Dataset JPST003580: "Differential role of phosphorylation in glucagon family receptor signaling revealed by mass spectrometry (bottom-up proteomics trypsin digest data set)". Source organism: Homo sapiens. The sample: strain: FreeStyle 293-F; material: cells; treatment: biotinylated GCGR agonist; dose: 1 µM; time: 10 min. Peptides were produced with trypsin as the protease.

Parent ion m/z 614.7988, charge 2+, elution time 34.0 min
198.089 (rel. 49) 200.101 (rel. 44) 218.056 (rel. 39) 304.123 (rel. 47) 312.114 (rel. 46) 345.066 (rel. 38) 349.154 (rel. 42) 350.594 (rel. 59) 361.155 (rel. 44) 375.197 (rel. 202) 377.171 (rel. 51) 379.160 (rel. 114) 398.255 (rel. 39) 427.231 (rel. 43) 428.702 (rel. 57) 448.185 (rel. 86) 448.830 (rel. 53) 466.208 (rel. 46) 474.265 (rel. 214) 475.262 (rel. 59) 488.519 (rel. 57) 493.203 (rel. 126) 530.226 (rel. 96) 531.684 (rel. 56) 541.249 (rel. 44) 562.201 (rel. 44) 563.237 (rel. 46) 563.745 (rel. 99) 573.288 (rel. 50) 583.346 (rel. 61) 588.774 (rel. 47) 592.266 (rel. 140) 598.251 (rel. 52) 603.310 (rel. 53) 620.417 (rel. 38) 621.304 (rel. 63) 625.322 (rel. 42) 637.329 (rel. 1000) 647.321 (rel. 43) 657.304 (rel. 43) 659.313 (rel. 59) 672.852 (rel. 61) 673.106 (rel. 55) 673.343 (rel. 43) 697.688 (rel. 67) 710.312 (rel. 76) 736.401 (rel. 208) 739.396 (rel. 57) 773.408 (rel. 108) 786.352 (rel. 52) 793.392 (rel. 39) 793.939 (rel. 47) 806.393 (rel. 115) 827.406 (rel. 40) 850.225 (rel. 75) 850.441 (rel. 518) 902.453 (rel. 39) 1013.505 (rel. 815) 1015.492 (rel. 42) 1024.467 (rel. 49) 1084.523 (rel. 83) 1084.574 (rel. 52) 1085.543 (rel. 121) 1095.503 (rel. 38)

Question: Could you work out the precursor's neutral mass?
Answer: The calculation (m/z − 1.00728) × 2 returns 1227.583 Da.

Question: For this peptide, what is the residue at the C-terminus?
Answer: Arginine [R].

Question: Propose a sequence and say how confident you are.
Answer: (+57.02)-SAYNVYVAER 90%

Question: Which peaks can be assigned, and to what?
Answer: 637.329: y5 | 1013.505: y8 | 850.441: y7 | 474.265: y4 | 736.401: y6 | 375.197: y3 | 592.266: b5 | 493.203: b4 | 379.160: b3 | 1084.523: y9 | 198.089: b2-H2O | 361.155: b3-H2O